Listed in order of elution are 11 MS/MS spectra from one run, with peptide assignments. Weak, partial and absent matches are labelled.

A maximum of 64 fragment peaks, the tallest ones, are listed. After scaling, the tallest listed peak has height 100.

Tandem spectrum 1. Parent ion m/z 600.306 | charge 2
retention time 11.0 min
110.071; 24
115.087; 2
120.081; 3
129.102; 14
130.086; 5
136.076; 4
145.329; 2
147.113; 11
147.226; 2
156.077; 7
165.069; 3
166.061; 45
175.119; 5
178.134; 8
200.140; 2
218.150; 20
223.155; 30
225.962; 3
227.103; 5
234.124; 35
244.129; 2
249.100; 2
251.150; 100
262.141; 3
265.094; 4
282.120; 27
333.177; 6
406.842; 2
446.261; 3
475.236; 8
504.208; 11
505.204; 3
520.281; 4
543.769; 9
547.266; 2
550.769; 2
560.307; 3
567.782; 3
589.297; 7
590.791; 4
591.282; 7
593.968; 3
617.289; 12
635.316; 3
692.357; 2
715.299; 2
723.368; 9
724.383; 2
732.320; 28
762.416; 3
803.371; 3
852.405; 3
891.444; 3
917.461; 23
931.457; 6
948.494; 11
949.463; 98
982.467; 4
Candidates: {"LHPEYNIN[Deamidated]AK": "99%"}
Molecular formula: C54H82N14O17
Stretches of unproven order: none
Annotation:
110.071; 24 <immonium H>
115.087; 2 <?>
120.081; 3 <?>
129.102; 14 <y1-H2O>
130.086; 5 <y1-NH3>
136.076; 4 <immonium Y>
145.329; 2 <?>
147.113; 11 <y1>
147.226; 2 <?>
156.077; 7 <?>
165.069; 3 <?>
166.061; 45 <?>
175.119; 5 <?>
178.134; 8 <?>
200.140; 2 <y2-H2O>
218.150; 20 <y2>
223.155; 30 <a2>
225.962; 3 <?>
227.103; 5 <int PE>
234.124; 35 <?>
244.129; 2 <?>
249.100; 2 <?>
251.150; 100 <b2>
262.141; 3 <?>
265.094; 4 <?>
282.120; 27 <?>
333.177; 6 <y3>
406.842; 2 <?>
446.261; 3 <y4>
475.236; 8 <y8^2+>
504.208; 11 <int PEYN>
505.204; 3 <?>
520.281; 4 <?>
543.769; 9 <y9^2+>
547.266; 2 <?>
550.769; 2 <?>
560.307; 3 <y5>
567.782; 3 <?>
589.297; 7 <?>
590.791; 4 <?>
591.282; 7 <?>
593.968; 3 <?>
617.289; 12 <?>
635.316; 3 <?>
692.357; 2 <?>
715.299; 2 <?>
723.368; 9 <y6>
724.383; 2 <?>
732.320; 28 <int PEYNIN[Deamidated]>
762.416; 3 <?>
803.371; 3 <?>
852.405; 3 <y7>
891.444; 3 <?>
917.461; 23 <?>
931.457; 6 <y8-H2O>
948.494; 11 <?>
949.463; 98 <y8>
982.467; 4 <b8>

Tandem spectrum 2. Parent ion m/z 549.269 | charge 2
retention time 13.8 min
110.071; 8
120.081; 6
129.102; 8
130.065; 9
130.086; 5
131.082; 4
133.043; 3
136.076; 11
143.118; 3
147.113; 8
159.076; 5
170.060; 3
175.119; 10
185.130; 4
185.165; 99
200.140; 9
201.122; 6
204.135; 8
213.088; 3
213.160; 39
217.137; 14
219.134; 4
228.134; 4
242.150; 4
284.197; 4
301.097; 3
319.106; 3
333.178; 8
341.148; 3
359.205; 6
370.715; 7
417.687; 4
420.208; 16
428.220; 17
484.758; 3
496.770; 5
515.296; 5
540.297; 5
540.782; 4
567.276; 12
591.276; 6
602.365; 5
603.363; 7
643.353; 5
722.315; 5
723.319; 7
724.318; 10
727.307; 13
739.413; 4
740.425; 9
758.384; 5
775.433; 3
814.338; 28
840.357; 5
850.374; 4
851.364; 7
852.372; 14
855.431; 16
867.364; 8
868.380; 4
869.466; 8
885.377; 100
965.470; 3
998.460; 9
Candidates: {"VIASC[Carbamidomethyl]FSE[Carbamidomethyl]K": "75%"}
Annotation:
110.071; 8 <?>
120.081; 6 <immonium F>
129.102; 8 <y1-H2O>
130.065; 9 <?>
130.086; 5 <y1-NH3>
131.082; 4 <int AS-CO>
133.043; 3 <immonium C(cam)>
136.076; 11 <?>
143.118; 3 <?>
147.113; 8 <y1>
159.076; 5 <int AS>
170.060; 3 <?>
175.119; 10 <?>
185.130; 4 <int IA>
185.165; 99 <a2>
200.140; 9 <?>
201.122; 6 <?>
204.135; 8 <?>
213.088; 3 <?>
213.160; 39 <b2>
217.137; 14 <?>
219.134; 4 <?>
228.134; 4 <?>
242.150; 4 <?>
284.197; 4 <b3>
301.097; 3 <int ASC[Carbamidomethyl]-H2O>
319.106; 3 <int ASC[Carbamidomethyl]>
333.178; 8 <y2>
341.148; 3 <?>
359.205; 6 <?>
370.715; 7 <?>
417.687; 4 <?>
420.208; 16 <y3>
428.220; 17 <?>
484.758; 3 <?>
496.770; 5 <?>
515.296; 5 <?>
540.297; 5 <?>
540.782; 4 <?>
567.276; 12 <y4>
591.276; 6 <?>
602.365; 5 <?>
603.363; 7 <?>
643.353; 5 <?>
722.315; 5 <?>
723.319; 7 <?>
724.318; 10 <?>
727.307; 13 <y5>
739.413; 4 <?>
740.425; 9 <?>
758.384; 5 <?>
775.433; 3 <?>
814.338; 28 <y6>
840.357; 5 <?>
850.374; 4 <?>
851.364; 7 <?>
852.372; 14 <?>
855.431; 16 <?>
867.364; 8 <y7-H2O>
868.380; 4 <?>
869.466; 8 <?>
885.377; 100 <y7>
965.470; 3 <?>
998.460; 9 <y8>

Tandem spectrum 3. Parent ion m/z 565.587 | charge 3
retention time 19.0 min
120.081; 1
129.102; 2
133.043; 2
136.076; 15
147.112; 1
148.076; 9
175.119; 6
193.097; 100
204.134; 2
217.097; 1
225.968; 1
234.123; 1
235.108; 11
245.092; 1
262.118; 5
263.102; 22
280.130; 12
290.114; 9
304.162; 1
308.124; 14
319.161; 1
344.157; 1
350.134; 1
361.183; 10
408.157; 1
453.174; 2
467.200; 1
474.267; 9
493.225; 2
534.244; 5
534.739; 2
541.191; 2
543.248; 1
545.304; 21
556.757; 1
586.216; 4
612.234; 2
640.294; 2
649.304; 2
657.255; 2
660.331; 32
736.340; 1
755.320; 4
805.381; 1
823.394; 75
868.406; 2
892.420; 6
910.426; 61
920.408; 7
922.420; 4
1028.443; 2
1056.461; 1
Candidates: {"GHSANVTC[Carbamidomethyl]IDFSSN[Deamidated]GK": "90%"}
Molecular formula: C69H107N21O27S
Stretches of unproven order: G1-N5, V6-T7
Annotation:
120.081; 1 <immonium F>
129.102; 2 <y1-H2O>
133.043; 2 <immonium C(cam)>
136.076; 15 <?>
147.112; 1 <y1>
148.076; 9 <?>
175.119; 6 <?>
193.097; 100 <?>
204.134; 2 <y2>
217.097; 1 <?>
225.968; 1 <?>
234.123; 1 <?>
235.108; 11 <?>
245.092; 1 <?>
262.118; 5 <?>
263.102; 22 <?>
280.130; 12 <?>
290.114; 9 <?>
304.162; 1 <?>
308.124; 14 <?>
319.161; 1 <y3>
344.157; 1 <?>
350.134; 1 <?>
361.183; 10 <?>
408.157; 1 <?>
453.174; 2 <?>
467.200; 1 <b5>
474.267; 9 <?>
493.225; 2 <y5>
534.244; 5 <?>
534.739; 2 <?>
541.191; 2 <?>
543.248; 1 <?>
545.304; 21 <?>
556.757; 1 <?>
586.216; 4 <?>
612.234; 2 <?>
640.294; 2 <y6>
649.304; 2 <b7-H2O>
657.255; 2 <?>
660.331; 32 <?>
736.340; 1 <?>
755.320; 4 <y7>
805.381; 1 <?>
823.394; 75 <?>
868.406; 2 <y8>
892.420; 6 <?>
910.426; 61 <?>
920.408; 7 <?>
922.420; 4 <b9-H2O>
1028.443; 2 <y9>
1056.461; 1 <?>

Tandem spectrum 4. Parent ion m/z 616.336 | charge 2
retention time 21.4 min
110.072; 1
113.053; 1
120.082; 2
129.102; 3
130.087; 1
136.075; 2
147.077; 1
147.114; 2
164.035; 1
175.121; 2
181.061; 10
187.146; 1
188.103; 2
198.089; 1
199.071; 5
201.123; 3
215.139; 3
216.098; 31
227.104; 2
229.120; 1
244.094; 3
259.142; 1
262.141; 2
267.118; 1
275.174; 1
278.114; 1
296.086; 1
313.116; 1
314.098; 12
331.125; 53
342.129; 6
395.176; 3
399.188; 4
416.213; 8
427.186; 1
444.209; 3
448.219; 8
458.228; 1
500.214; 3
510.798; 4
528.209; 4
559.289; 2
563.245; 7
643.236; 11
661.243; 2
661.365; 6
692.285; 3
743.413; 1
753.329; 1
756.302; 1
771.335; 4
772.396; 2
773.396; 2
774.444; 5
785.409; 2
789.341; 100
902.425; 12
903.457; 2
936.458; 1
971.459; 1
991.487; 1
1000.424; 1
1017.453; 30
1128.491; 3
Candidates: {"LTNEISSLQAR": "40%"}
Annotation:
110.072; 1 <?>
113.053; 1 <?>
120.082; 2 <?>
129.102; 3 <?>
130.087; 1 <?>
136.075; 2 <?>
147.077; 1 <?>
147.114; 2 <?>
164.035; 1 <?>
175.121; 2 <y1>
181.061; 10 <?>
187.146; 1 <a2>
188.103; 2 <?>
198.089; 1 <?>
199.071; 5 <?>
201.123; 3 <?>
215.139; 3 <b2>
216.098; 31 <?>
227.104; 2 <?>
229.120; 1 <?>
244.094; 3 <?>
259.142; 1 <?>
262.141; 2 <?>
267.118; 1 <?>
275.174; 1 <?>
278.114; 1 <?>
296.086; 1 <?>
313.116; 1 <?>
314.098; 12 <?>
331.125; 53 <?>
342.129; 6 <?>
395.176; 3 <?>
399.188; 4 <?>
416.213; 8 <?>
427.186; 1 <?>
444.209; 3 <?>
448.219; 8 <?>
458.228; 1 <b4>
500.214; 3 <?>
510.798; 4 <?>
528.209; 4 <?>
559.289; 2 <?>
563.245; 7 <?>
643.236; 11 <?>
661.243; 2 <?>
661.365; 6 <y6>
692.285; 3 <?>
743.413; 1 <?>
753.329; 1 <?>
756.302; 1 <?>
771.335; 4 <?>
772.396; 2 <?>
773.396; 2 <?>
774.444; 5 <y7>
785.409; 2 <?>
789.341; 100 <?>
902.425; 12 <?>
903.457; 2 <?>
936.458; 1 <?>
971.459; 1 <?>
991.487; 1 <?>
1000.424; 1 <?>
1017.453; 30 <?>
1128.491; 3 <?>

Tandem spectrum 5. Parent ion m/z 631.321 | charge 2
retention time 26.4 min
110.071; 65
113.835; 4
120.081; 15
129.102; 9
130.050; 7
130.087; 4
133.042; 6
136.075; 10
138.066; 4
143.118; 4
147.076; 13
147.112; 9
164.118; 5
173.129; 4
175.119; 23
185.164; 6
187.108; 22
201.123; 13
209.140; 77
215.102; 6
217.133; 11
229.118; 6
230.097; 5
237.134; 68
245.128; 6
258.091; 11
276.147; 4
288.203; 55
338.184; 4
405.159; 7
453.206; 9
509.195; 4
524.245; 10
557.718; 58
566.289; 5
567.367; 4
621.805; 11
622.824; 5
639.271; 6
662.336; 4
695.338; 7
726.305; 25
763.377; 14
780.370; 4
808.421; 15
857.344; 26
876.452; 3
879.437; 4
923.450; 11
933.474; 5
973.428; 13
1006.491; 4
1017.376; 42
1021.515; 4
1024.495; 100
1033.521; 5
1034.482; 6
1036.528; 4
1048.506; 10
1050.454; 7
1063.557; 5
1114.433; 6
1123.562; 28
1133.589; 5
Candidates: {"HVTDLYEDLR with an M+1 precursor": "90%"}
Molecular formula: C55H85N15O19
Stretches of unproven order: Y6-D8
Annotation:
110.071; 65 <immonium H>
113.835; 4 <?>
120.081; 15 <?>
129.102; 9 <?>
130.050; 7 <?>
130.087; 4 <?>
133.042; 6 <?>
136.075; 10 <immonium Y>
138.066; 4 <?>
143.118; 4 <?>
147.076; 13 <?>
147.112; 9 <?>
164.118; 5 <?>
173.129; 4 <int VT-CO>
175.119; 23 <y1>
185.164; 6 <?>
187.108; 22 <?>
201.123; 13 <int VT>
209.140; 77 <a2>
215.102; 6 <?>
217.133; 11 <?>
229.118; 6 <int DL>
230.097; 5 <?>
237.134; 68 <b2>
245.128; 6 <?>
258.091; 11 <?>
276.147; 4 <?>
288.203; 55 <y2>
338.184; 4 <b3>
405.159; 7 <?>
453.206; 9 <b4>
509.195; 4 <?>
524.245; 10 <?>
557.718; 58 <?>
566.289; 5 <b5>
567.367; 4 <?>
621.805; 11 <precursor-H2O^2+>
622.824; 5 <?>
639.271; 6 <?>
662.336; 4 <?>
695.338; 7 <y5>
726.305; 25 <?>
763.377; 14 <?>
780.370; 4 <?>
808.421; 15 <y6>
857.344; 26 <?>
876.452; 3 <?>
879.437; 4 <?>
923.450; 11 <y7>
933.474; 5 <?>
973.428; 13 <b8>
1006.491; 4 <y8-H2O>
1017.376; 42 <?>
1021.515; 4 <?>
1024.495; 100 <y8>
1033.521; 5 <?>
1034.482; 6 <?>
1036.528; 4 <?>
1048.506; 10 <?>
1050.454; 7 <?>
1063.557; 5 <?>
1114.433; 6 <?>
1123.562; 28 <y9>
1133.589; 5 <?>

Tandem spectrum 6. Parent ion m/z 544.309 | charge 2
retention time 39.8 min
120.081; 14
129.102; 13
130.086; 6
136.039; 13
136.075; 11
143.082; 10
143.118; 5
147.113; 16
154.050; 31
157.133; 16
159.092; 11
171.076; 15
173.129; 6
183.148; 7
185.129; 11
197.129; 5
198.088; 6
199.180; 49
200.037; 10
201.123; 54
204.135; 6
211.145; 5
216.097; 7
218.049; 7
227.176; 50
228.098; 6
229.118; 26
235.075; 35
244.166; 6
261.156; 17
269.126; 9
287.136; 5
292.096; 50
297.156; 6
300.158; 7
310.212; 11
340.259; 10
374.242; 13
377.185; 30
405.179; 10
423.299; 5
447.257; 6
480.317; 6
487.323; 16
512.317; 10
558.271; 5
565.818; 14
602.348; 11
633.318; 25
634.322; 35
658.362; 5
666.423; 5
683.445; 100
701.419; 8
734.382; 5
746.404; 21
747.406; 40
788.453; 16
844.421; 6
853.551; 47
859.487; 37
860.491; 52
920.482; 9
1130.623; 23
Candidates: {"SM[Oxidation]GLPVLLNK": "90%"}
Molecular formula: C48H86N12O14S
Stretches of unproven order: S1-M2, P5-V6
Annotation:
120.081; 14 <?>
129.102; 13 <y1-H2O>
130.086; 6 <y1-NH3>
136.039; 13 <?>
136.075; 11 <?>
143.082; 10 <?>
143.118; 5 <?>
147.113; 16 <y1>
154.050; 31 <?>
157.133; 16 <?>
159.092; 11 <?>
171.076; 15 <b2-CH4SO>
173.129; 6 <?>
183.148; 7 <?>
185.129; 11 <?>
197.129; 5 <?>
198.088; 6 <?>
199.180; 49 <?>
200.037; 10 <?>
201.123; 54 <?>
204.135; 6 <?>
211.145; 5 <?>
216.097; 7 <?>
218.049; 7 <?>
227.176; 50 <?>
228.098; 6 <b3-CH4SO>
229.118; 26 <?>
235.075; 35 <b2>
244.166; 6 <?>
261.156; 17 <y2>
269.126; 9 <?>
287.136; 5 <?>
292.096; 50 <b3>
297.156; 6 <?>
300.158; 7 <?>
310.212; 11 <int LPV>
340.259; 10 <?>
374.242; 13 <y3>
377.185; 30 <a4>
405.179; 10 <b4>
423.299; 5 <int LPVL>
447.257; 6 <?>
480.317; 6 <?>
487.323; 16 <y4>
512.317; 10 <precursor-CH4SO^2+>
558.271; 5 <?>
565.818; 14 <?>
602.348; 11 <?>
633.318; 25 <?>
634.322; 35 <?>
658.362; 5 <?>
666.423; 5 <y6-NH3>
683.445; 100 <y6>
701.419; 8 <?>
734.382; 5 <?>
746.404; 21 <?>
747.406; 40 <?>
788.453; 16 <?>
844.421; 6 <?>
853.551; 47 <y8>
859.487; 37 <?>
860.491; 52 <?>
920.482; 9 <?>
1130.623; 23 <?>

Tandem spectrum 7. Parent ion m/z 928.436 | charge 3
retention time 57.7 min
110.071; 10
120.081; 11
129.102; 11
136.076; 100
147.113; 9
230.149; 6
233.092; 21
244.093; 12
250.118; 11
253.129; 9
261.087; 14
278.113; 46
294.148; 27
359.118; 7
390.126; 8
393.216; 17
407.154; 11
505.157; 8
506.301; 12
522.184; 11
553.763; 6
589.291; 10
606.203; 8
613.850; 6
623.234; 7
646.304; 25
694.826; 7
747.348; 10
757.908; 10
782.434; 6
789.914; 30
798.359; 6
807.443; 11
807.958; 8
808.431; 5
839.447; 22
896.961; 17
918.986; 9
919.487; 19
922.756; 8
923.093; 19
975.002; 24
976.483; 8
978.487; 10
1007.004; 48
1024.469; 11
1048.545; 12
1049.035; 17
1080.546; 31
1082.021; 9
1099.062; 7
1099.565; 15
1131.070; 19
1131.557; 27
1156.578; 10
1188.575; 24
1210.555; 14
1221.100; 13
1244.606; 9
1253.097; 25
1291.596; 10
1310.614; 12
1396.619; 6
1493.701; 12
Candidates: {"YNEDTFGYDVPIREEGDYILVM[Oxidation]K with an M+1 precursor": "99%"}
Molecular formula: C125H184N28O42S
Stretches of unproven order: Y1-N2, P11-I19
Annotation:
110.071; 10 <?>
120.081; 11 <immonium F>
129.102; 11 <y1-H2O>
136.076; 100 <immonium Y>
147.113; 9 <y1>
230.149; 6 <y2-CH4SO>
233.092; 21 <?>
244.093; 12 <int NE>
250.118; 11 <a2>
253.129; 9 <?>
261.087; 14 <b2-NH3>
278.113; 46 <b2>
294.148; 27 <y2>
359.118; 7 <int NED>
390.126; 8 <b3-NH3>
393.216; 17 <y3>
407.154; 11 <b3>
505.157; 8 <b4-NH3>
506.301; 12 <y4>
522.184; 11 <b4>
553.763; 6 <?>
589.291; 10 <?>
606.203; 8 <b5-NH3>
613.850; 6 <?>
623.234; 7 <b5>
646.304; 25 <?>
694.826; 7 <?>
747.348; 10 <?>
757.908; 10 <?>
782.434; 6 <?>
789.914; 30 <y13^2+>
798.359; 6 <?>
807.443; 11 <y14-CH4SO^2+>
807.958; 8 <?>
808.431; 5 <?>
839.447; 22 <y14^2+>
896.961; 17 <y15^2+>
918.986; 9 <?>
919.487; 19 <?>
922.756; 8 <?>
923.093; 19 <?>
975.002; 24 <y17-CH4SO^2+>
976.483; 8 <?>
978.487; 10 <y16^2+>
1007.004; 48 <y17^2+>
1024.469; 11 <?>
1048.545; 12 <y18-CH4SO^2+>
1049.035; 17 <?>
1080.546; 31 <y18^2+>
1082.021; 9 <?>
1099.062; 7 <y19-CH4SO^2+>
1099.565; 15 <y19-CH4SO^2+ isotope>
1131.070; 19 <y19^2+>
1131.557; 27 <?>
1156.578; 10 <y20-CH4SO^2+>
1188.575; 24 <y20^2+>
1210.555; 14 <?>
1221.100; 13 <y21-CH4SO^2+>
1244.606; 9 <?>
1253.097; 25 <y21^2+>
1291.596; 10 <?>
1310.614; 12 <?>
1396.619; 6 <?>
1493.701; 12 <?>

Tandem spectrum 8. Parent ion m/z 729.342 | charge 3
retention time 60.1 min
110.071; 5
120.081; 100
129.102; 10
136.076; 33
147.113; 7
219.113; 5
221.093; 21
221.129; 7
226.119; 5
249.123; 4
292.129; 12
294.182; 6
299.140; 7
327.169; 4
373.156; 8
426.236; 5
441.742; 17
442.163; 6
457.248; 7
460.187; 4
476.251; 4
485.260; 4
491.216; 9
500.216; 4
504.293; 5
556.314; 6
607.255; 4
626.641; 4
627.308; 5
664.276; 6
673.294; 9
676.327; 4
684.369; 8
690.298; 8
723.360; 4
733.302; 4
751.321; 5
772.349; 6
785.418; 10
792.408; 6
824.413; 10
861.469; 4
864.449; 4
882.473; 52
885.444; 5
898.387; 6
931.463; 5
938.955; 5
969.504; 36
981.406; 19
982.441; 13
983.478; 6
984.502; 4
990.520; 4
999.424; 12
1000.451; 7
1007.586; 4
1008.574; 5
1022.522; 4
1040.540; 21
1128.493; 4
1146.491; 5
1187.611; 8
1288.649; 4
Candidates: {"YGAPQM[Oxidation]SFTFASPTQVYFK": "85%"}
Molecular formula: C103H144N22O29S
Stretches of unproven order: Y1-G2, P4-M6
Annotation:
110.071; 5 <?>
120.081; 100 <immonium F>
129.102; 10 <y1-H2O>
136.076; 33 <immonium Y>
147.113; 7 <y1>
219.113; 5 <int FA>
221.093; 21 <b2>
221.129; 7 <int FT-CO>
226.119; 5 <int PQ>
249.123; 4 <int FT>
292.129; 12 <b3>
294.182; 6 <y2>
299.140; 7 <?>
327.169; 4 <int PTQ>
373.156; 8 <int PQM[Oxidation]>
426.236; 5 <int PTQV>
441.742; 17 <y7^2+>
442.163; 6 <?>
457.248; 7 <y3>
460.187; 4 <int PQM[Oxidation]S>
476.251; 4 <y8-H2O^2+>
485.260; 4 <y8^2+>
491.216; 9 <?>
500.216; 4 <b5-NH3>
504.293; 5 <?>
556.314; 6 <y4>
607.255; 4 <int PQM[Oxidation]SF>
626.641; 4 <?>
627.308; 5 <?>
664.276; 6 <b6>
673.294; 9 <?>
676.327; 4 <?>
684.369; 8 <y5>
690.298; 8 <?>
723.360; 4 <?>
733.302; 4 <b7-H2O>
751.321; 5 <b7>
772.349; 6 <?>
785.418; 10 <y6>
792.408; 6 <?>
824.413; 10 <?>
861.469; 4 <?>
864.449; 4 <y7-H2O>
882.473; 52 <y7>
885.444; 5 <?>
898.387; 6 <b8>
931.463; 5 <?>
938.955; 5 <y16-H2O^2+>
969.504; 36 <y8>
981.406; 19 <b9-H2O>
982.441; 13 <?>
983.478; 6 <y17^2+>
984.502; 4 <?>
990.520; 4 <?>
999.424; 12 <b9>
1000.451; 7 <?>
1007.586; 4 <?>
1008.574; 5 <?>
1022.522; 4 <y9-H2O>
1040.540; 21 <y9>
1128.493; 4 <b10-H2O>
1146.491; 5 <b10>
1187.611; 8 <y10>
1288.649; 4 <y11>

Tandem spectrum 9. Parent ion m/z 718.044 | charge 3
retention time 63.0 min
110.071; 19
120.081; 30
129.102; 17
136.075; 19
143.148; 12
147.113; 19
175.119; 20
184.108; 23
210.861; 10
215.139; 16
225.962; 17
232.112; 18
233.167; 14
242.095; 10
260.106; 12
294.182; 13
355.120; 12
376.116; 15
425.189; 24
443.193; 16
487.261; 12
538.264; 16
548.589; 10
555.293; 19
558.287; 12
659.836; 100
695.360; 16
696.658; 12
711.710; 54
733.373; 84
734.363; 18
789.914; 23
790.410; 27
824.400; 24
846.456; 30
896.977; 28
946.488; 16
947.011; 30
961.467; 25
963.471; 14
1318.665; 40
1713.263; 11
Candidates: {"QMVTLLFPLFHEHASPQR with an M+1 precursor": "99%"}
Molecular formula: C99H151N27O25S
Stretches of unproven order: Q1-M2, P8-F10, H13-A14, S15-Q17
Annotation:
110.071; 19 <immonium H>
120.081; 30 <immonium F>
129.102; 17 <?>
136.075; 19 <?>
143.148; 12 <?>
147.113; 19 <?>
175.119; 20 <y1>
184.108; 23 <?>
210.861; 10 <?>
215.139; 16 <int TL>
225.962; 17 <?>
232.112; 18 <a2>
233.167; 14 <?>
242.095; 10 <b2-H2O>
260.106; 12 <b2>
294.182; 13 <?>
355.120; 12 <?>
376.116; 15 <?>
425.189; 24 <?>
443.193; 16 <b4-NH3>
487.261; 12 <y4>
538.264; 16 <?>
548.589; 10 <?>
555.293; 19 <b5-H2O>
558.287; 12 <?>
659.836; 100 <y11^2+>
695.360; 16 <y6>
696.658; 12 <?>
711.710; 54 <precursor-H2O^3+>
733.373; 84 <y12^2+>
734.363; 18 <?>
789.914; 23 <y13^2+>
790.410; 27 <y13^2+ isotope>
824.400; 24 <y7>
846.456; 30 <y14^2+>
896.977; 28 <y15^2+>
946.488; 16 <?>
947.011; 30 <?>
961.467; 25 <y8>
963.471; 14 <?>
1318.665; 40 <y11>
1713.263; 11 <?>

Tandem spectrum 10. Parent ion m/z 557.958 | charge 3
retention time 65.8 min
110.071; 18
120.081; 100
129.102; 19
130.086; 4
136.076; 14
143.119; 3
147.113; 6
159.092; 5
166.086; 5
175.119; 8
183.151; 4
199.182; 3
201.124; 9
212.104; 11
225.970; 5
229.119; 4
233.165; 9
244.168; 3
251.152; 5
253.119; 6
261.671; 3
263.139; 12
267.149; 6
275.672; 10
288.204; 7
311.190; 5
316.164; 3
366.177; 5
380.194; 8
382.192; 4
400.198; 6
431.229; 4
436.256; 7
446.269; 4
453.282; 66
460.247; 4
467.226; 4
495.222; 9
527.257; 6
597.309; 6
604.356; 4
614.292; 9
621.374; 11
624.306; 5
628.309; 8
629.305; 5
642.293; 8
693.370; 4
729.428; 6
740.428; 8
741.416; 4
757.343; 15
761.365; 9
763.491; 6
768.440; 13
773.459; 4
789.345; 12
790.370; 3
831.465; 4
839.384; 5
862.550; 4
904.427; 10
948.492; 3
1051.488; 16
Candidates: {"KIPNPAFFEDLHPF": "99%"}
Molecular formula: C82H114N18O20
Stretches of unproven order: K1-N4, F8-E9, D10-L11
Annotation:
110.071; 18 <immonium H>
120.081; 100 <immonium F>
129.102; 19 <?>
130.086; 4 <?>
136.076; 14 <?>
143.119; 3 <?>
147.113; 6 <?>
159.092; 5 <?>
166.086; 5 <y1>
175.119; 8 <?>
183.151; 4 <?>
199.182; 3 <?>
201.124; 9 <int DL-CO>
212.104; 11 <int PN>
225.970; 5 <?>
229.119; 4 <int DL>
233.165; 9 <?>
244.168; 3 <?>
251.152; 5 <int LH>
253.119; 6 <?>
261.671; 3 <?>
263.139; 12 <y2>
267.149; 6 <?>
275.672; 10 <b5^2+>
288.204; 7 <?>
311.190; 5 <b6^2+>
316.164; 3 <int PAF>
366.177; 5 <int DLH>
380.194; 8 <int PNPA>
382.192; 4 <?>
400.198; 6 <y3>
431.229; 4 <?>
436.256; 7 <b4-NH3>
446.269; 4 <?>
453.282; 66 <b4>
460.247; 4 <?>
467.226; 4 <?>
495.222; 9 <int AFFE>
527.257; 6 <?>
597.309; 6 <?>
604.356; 4 <?>
614.292; 9 <?>
621.374; 11 <b6>
624.306; 5 <?>
628.309; 8 <y5>
629.305; 5 <?>
642.293; 8 <?>
693.370; 4 <?>
729.428; 6 <?>
740.428; 8 <?>
741.416; 4 <?>
757.343; 15 <?>
761.365; 9 <?>
763.491; 6 <?>
768.440; 13 <b7>
773.459; 4 <?>
789.345; 12 <?>
790.370; 3 <?>
831.465; 4 <?>
839.384; 5 <?>
862.550; 4 <?>
904.427; 10 <y7>
948.492; 3 <?>
1051.488; 16 <y8>

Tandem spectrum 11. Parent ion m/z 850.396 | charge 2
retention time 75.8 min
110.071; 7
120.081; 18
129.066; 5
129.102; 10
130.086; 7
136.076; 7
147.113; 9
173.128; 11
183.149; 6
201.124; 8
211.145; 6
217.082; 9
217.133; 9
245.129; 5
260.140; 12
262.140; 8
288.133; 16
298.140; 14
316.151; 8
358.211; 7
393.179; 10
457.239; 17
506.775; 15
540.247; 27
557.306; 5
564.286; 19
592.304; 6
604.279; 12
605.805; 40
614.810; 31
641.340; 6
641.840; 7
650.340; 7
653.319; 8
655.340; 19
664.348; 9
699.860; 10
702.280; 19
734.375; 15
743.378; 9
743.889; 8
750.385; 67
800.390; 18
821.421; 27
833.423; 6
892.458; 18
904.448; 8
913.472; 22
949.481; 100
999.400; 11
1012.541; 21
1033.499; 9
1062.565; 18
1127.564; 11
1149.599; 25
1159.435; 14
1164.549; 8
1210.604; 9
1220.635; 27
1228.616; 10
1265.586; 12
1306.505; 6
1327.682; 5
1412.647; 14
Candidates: {"TWFTMEALEETWR": "90%"}
Molecular formula: C78H110N18O23S
Stretches of unproven order: T1-W2, L8-R13
Annotation:
110.071; 7 <?>
120.081; 18 <immonium F>
129.066; 5 <?>
129.102; 10 <?>
130.086; 7 <?>
136.076; 7 <?>
147.113; 9 <?>
173.128; 11 <?>
183.149; 6 <?>
201.124; 8 <?>
211.145; 6 <?>
217.082; 9 <?>
217.133; 9 <?>
245.129; 5 <?>
260.140; 12 <a2>
262.140; 8 <?>
288.133; 16 <b2>
298.140; 14 <?>
316.151; 8 <?>
358.211; 7 <?>
393.179; 10 <?>
457.239; 17 <?>
506.775; 15 <?>
540.247; 27 <?>
557.306; 5 <?>
564.286; 19 <?>
592.304; 6 <?>
604.279; 12 <?>
605.805; 40 <?>
614.810; 31 <?>
641.340; 6 <?>
641.840; 7 <?>
650.340; 7 <?>
653.319; 8 <?>
655.340; 19 <?>
664.348; 9 <?>
699.860; 10 <?>
702.280; 19 <?>
734.375; 15 <?>
743.378; 9 <?>
743.889; 8 <?>
750.385; 67 <?>
800.390; 18 <?>
821.421; 27 <?>
833.423; 6 <y6>
892.458; 18 <?>
904.448; 8 <y7>
913.472; 22 <?>
949.481; 100 <?>
999.400; 11 <?>
1012.541; 21 <?>
1033.499; 9 <y8>
1062.565; 18 <?>
1127.564; 11 <?>
1149.599; 25 <?>
1159.435; 14 <?>
1164.549; 8 <y9>
1210.604; 9 <?>
1220.635; 27 <?>
1228.616; 10 <?>
1265.586; 12 <y10>
1306.505; 6 <?>
1327.682; 5 <?>
1412.647; 14 <y11>

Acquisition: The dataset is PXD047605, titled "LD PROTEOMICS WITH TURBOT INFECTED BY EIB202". This sample is of Scophthalmus maximus origin. Recorded for this sample: material: liver lipid droplets; time: 48 hours post-injection; treatment: PBS injection (control). Protease: trypsin. How were the spectra acquired? On Q Exactive HF, using HCD.